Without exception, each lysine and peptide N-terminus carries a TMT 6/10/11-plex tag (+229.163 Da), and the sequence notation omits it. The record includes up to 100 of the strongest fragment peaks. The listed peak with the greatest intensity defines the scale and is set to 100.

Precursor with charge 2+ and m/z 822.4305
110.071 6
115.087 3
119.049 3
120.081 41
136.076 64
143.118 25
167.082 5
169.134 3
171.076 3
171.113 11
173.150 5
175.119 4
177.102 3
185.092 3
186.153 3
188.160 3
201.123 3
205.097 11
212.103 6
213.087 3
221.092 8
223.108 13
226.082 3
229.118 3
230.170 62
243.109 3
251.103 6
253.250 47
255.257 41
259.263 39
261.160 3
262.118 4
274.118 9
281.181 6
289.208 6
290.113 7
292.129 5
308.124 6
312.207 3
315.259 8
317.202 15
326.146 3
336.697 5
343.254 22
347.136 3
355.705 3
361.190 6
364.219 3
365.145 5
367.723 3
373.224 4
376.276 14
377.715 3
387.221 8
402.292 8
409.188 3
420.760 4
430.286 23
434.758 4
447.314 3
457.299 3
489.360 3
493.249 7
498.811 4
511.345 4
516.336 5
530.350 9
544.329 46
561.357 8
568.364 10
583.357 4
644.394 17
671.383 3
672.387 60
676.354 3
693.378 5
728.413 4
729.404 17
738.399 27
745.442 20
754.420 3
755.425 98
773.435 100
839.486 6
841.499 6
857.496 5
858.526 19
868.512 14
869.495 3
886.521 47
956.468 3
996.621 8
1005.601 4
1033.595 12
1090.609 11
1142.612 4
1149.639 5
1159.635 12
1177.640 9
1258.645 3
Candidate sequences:
- SLNQTIFGSYGID, high
PTMs: only the fixed ones; Chemical formula: C71[13C]4H115N16[15N]O24; Mass error: +3.6 ppm; Explained intensity: 65%; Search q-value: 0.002; Protein match: Albumin-2 (KIW84_012700, A0A9D5BII4); Protein positions: 54-66; Residues the ladder does not order: Y10-D13
Peaks accounted for: 120.081 -> Imm-F, 136.076 -> Imm-Y, 143.118 -> int(GI-28), 171.113 -> int(GI), 177.102 -> int(FG-28), 205.097 -> int(FG), 221.092 -> int(YG), 223.108 -> int(SY-28), 229.118 -> y2-18, 230.170 -> intact tag, 243.109 -> int(NQ), 251.103 -> int(SY), 261.160 -> int(IF), 274.118 -> int(FGS-18), 289.208 -> a1, 290.113 -> int(GSY-18), 292.129 -> int(FGS), 308.124 -> int(GSY), 317.202 -> b1, 365.145 -> int(GSYG), 402.292 -> a2, 430.286 -> b2, 516.336 -> a3, 544.329 -> b3, 644.394 -> a4, 672.387 -> b4, 745.442 -> a5, 755.425 -> b5-18, 773.435 -> b5, 858.526 -> a6, 868.512 -> b6-18, 869.495 -> b6-17, 886.521 -> b6, 1033.595 -> b7, 1090.609 -> b8, 1149.639 -> a9, 1159.635 -> b9-18, 1177.640 -> b9

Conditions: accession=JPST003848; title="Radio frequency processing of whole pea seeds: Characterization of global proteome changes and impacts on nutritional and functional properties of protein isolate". Species sampled: Lathyrus oleraceus subsp. oleraceus. Conditions of this sample: material: seed protein isolate. Protein digestion was performed with trypsin. Tandem mass spectra were obtained on Q Exactive.